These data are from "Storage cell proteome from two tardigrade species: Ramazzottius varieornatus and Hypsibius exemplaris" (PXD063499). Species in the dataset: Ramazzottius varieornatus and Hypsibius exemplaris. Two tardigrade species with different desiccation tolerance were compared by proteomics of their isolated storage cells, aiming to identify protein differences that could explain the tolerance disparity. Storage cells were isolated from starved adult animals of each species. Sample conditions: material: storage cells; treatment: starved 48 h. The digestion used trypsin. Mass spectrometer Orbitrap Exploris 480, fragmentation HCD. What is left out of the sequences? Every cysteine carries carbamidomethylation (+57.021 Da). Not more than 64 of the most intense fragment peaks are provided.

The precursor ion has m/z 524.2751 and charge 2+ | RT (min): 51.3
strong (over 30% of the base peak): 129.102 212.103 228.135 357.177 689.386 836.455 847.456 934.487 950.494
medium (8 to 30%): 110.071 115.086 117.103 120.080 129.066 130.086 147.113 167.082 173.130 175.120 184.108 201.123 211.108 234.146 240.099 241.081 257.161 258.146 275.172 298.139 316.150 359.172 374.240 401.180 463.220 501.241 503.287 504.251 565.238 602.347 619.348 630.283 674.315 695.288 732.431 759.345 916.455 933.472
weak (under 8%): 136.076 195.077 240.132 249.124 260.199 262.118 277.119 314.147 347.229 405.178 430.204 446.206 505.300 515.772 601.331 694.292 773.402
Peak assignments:
120.080: imm. F
129.102: y1-H2O
130.086: y1-NH3
147.113: y1
184.108: a2
195.077: b2-NH3
212.103: b2
228.135: VQ internal
257.161: y2-H2O
258.146: y2-NH3
262.118: NF internal
275.172: y2
298.139: SVE-H2O internal
316.150: SVE internal
357.177: EVQ internal
359.172: b3
374.240: y3
446.206: b4
463.220: FSVE internal
503.287: y4
515.772: p-NH3++
602.347: y5
674.315: b6
689.386: y6
836.455: y7
933.472: y8-NH3
950.494: y8
Best hit: PNFSVEVQK (0.99)
Mods: none | Molecular formula: C47H74N12O15 | Error: -3.8 ppm | Explained intensity: 59% | Bond coverage: 8 of 8 | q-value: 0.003 | Protein match: Complement component 1 Q subcomponent-binding protein, mitochondrial (RvY_12010-1, A0A1D1VMB3) | Residues: 167-175 | Protein's organism: Ramazzottius varieornatus